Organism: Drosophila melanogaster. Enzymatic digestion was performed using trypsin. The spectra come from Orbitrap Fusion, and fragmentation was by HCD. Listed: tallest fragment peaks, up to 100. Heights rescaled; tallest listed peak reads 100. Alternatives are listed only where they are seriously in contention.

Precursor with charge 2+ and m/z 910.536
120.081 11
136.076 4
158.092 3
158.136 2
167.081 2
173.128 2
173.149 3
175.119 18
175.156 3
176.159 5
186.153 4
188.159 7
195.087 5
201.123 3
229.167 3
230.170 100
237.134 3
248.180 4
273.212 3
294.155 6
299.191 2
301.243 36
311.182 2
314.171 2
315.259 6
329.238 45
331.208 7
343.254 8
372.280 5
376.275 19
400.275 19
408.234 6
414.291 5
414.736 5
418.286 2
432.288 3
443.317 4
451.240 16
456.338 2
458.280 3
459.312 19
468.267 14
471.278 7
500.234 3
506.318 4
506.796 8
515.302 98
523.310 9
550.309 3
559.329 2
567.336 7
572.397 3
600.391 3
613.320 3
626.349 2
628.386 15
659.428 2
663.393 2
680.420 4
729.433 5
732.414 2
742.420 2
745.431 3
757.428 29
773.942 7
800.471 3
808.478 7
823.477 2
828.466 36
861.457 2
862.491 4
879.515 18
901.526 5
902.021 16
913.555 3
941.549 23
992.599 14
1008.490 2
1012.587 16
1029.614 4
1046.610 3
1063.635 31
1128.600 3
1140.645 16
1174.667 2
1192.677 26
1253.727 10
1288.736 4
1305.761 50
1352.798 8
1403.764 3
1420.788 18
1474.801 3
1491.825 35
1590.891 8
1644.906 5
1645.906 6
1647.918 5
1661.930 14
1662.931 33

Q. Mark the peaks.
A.
  158.092 y(1)-17
  175.119 y(1)
  195.087 int. HG
  230.170 tag ion
  237.134 int. VH
  294.155 int. VHG
  301.243 a(1)
  314.171 int. IEA
  329.238 b(1)
  331.208 y(3)
  372.280 a(2)
  400.275 b(2)
  451.240 y(4)-17
  468.267 y(4)
  515.302 b(3)
  550.309 y(5)-17
  567.336 y(5)
  600.391 a(4)
  628.386 b(4)
  663.393 y(6)-17
  680.420 y(6)
  729.433 a(5)
  745.431 b(12)(2+)
  757.428 b(5)
  773.942 b(13)(2+)
  800.471 a(6)
  808.478 y(7)
  823.477 b(14)(2+)
  828.466 b(6)
  862.491 y(8)-17
  879.515 y(8)
  901.526 precursor-18(2+)
  902.021 precursor-17(2+)
  913.555 a(7)
  941.549 b(7)
  992.599 y(9)
  1012.587 b(8)
  1046.610 y(10)-17
  1063.635 y(10)
  1140.645 b(9)
  1174.667 y(11)-18
  1192.677 y(11)
  1253.727 b(10)
  1288.736 y(12)-17
  1305.761 y(12)
  1352.798 b(11)
  1403.764 y(13)-17
  1420.788 y(13)
  1474.801 y(14)-17
  1491.825 y(14)

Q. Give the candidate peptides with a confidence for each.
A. (+229.16)-VADIEAIAQLVHGVR (confidence 99%)

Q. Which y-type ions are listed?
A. y1, y3, y4, y5, y6, y7, y8, y9, y10, y11, y12, y13 and y14.

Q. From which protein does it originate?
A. cystathionine gamma-lyase (Cth, O97121), residues 158 to 172.